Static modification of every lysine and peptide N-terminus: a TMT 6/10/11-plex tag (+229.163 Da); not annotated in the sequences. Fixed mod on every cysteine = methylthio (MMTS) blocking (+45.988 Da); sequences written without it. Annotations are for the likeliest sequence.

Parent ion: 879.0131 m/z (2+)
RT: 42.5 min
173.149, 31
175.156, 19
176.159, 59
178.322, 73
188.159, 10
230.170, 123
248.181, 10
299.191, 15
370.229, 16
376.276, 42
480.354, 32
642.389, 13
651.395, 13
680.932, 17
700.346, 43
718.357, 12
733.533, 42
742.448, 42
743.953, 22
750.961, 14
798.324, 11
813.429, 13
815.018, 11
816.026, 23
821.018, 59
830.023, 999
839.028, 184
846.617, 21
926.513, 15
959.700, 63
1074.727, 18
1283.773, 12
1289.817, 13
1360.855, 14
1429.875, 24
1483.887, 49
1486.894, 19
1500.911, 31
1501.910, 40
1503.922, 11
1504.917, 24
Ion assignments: 376.276 y1 +K, 733.533 y2 +K, 846.617 y3 +I, 959.700 y4 +L, 480.354 y4^2, 1074.727 y5 +D, 1289.817 y7 +SQ, 1360.855 y8 +A, 680.932 y8^2, 798.324 b5, 370.229 b2-H3PO4, 700.346 b5-H3PO4, 813.429 b6-H3PO4, 926.513 b7-H3PO4, 1283.773 b8-H3PO4, 642.389 b8-H3PO4^2, 830.023 precursor-H3PO4^2, 230.170 intact tag
Best candidate: S[Phospho]ASQDLIKK
Confidence: 0.99
Runners-up: none close
Error: +0.7 ppm | Residues whose order the peaks leave open: S3-Q4

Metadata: Sample from Mus musculus. Sample conditions: strain: C57BL/6J; material: quadriceps muscle; extract: TiO2 phosphopeptide enrichment (acetyl-lysine flow-through); sex: male; mixed groups: young, aged, aged + Corylin, pooled reference. The protease used was trypsin. The data come from Orbitrap Fusion Lumos.